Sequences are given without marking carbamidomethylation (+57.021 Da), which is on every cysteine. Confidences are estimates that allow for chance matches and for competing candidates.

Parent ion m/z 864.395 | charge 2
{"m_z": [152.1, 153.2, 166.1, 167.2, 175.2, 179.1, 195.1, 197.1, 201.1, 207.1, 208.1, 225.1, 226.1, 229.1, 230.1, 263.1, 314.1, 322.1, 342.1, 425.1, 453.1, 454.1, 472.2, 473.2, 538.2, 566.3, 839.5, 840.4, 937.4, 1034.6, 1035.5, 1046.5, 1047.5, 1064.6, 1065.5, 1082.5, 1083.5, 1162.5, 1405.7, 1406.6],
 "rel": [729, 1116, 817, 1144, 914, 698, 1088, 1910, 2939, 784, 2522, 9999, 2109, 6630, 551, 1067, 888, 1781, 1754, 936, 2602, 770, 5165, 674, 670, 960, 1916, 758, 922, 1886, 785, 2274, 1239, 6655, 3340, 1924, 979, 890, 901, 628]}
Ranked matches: {"SHPMIPQPNSS[+79.9663]PSLR": "high", "SHPMIPQPNS[+79.9663]SPSLR": "very low"}
The fragments leave the site open.
Modifications: phosphorylation on S11 | Formula: C70H115N22O25PS | Calculated mass: 1726.7862 Da | Source protein: Protein LNK1 (LNK1, A8MQN2) | Location: 580-594 | Protein's organism: Arabidopsis thaliana | Neutral mass: 1726.775 Da
Annotated peaks, taking the likeliest candidate: 175.2 y1 +R, 472.2 y4 +PSL, 937.4 y8, 1065.5 y9 +Q, 1162.5 y10 +P, 225.1 b2 +SH, 322.1 b3 +P, 453.1 b4 +M, 566.3 b5 +I, 839.5 y8-H3PO4, 1064.6 y10-H3PO4, 1405.7 y13-H3PO4, 207.1 b2-H2O, 208.1 b2-NH3, 197.1 a2, 425.1 a4, 538.2 a5, 454.1 b4 isotope, 473.2 y4 isotope

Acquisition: Species of origin: Arabidopsis thaliana. Conditions of this sample: material: seedlings; medium: half-strength Murashige and Skoog agar with 1% sucrose; setting: 12 h light:12 h dark, 22 °C. Mass spectrometer used: Orbitrap Fusion Lumos. Fragment m/z values are accurate only to about 0.5.